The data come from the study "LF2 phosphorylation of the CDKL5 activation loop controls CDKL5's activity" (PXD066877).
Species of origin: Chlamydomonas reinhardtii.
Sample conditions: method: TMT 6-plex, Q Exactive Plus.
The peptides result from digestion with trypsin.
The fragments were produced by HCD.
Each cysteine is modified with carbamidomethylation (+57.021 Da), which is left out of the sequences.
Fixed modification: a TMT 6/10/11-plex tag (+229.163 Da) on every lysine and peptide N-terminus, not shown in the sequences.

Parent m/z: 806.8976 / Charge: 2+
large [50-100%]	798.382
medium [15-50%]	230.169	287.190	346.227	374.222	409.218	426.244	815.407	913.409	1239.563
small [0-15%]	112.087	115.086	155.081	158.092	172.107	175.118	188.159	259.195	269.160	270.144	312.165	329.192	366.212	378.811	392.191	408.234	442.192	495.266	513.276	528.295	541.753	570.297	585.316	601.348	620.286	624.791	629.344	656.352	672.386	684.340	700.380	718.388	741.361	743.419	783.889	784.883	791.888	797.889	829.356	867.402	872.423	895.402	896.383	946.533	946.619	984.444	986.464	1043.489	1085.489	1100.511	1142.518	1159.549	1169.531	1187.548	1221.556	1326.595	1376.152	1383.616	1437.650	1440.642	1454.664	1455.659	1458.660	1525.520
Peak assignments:
y1 +R	175.118
y3 +PG	329.192
y4 +P	426.244
y5 +S	513.276
y6 +G	570.297
y8 +GG	684.340
y9 +G	741.361
y10 +G	798.382
y11 +N[Deamidated]	913.409
y12 +A	984.444
y13 +T	1085.489
y14 +G	1142.518
y15 +P	1239.563
y15++	620.286
y16 +S	1326.595
b1 +G	287.190
b2 +S	374.222
b4 +PG	528.295
b5 +T	629.344
b6 +A	700.380
b7 +N[Deamidated]	815.407
b8 +G	872.423
b10 +GG	986.464
b11 +G	1043.489
b12 +G	1100.511
b13 +S	1187.548
y1-NH3	158.092
y3-NH3	312.165
y4-H2O	408.234
y4-NH3	409.218
y5-H2O	495.266
y11-H2O	895.402
y11-NH3	896.383
y15-H2O	1221.556
b13-H2O	1169.531
a1	259.195
a2	346.227
a5	601.348
a6	672.386
a13	1159.549
precursor-H2O++	797.889
internal-PG	155.081
internal-PGTAN[Deamidated]	442.192
imm. R-NH3	112.087
whole tag	230.169
Rank 1: GSPGTAN[Deamidated]GGGGGSPPGR
Estimated confidence: confident
Elemental formula: C62[13C]4H106N21[15N]O25
Calculated mass: 1611.7804 Da
Mass error: +0.2 ppm
Backbone bonds with an ion: 15 of 16
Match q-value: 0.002
Protein: Flagellar associated protein (CHLRE_09g387689v5, A0A2K3DDV4)
Taxon: Chlamydomonas reinhardtii
Observed mass: 1611.781 Da
Residues whose order the peaks leave open: P15-G16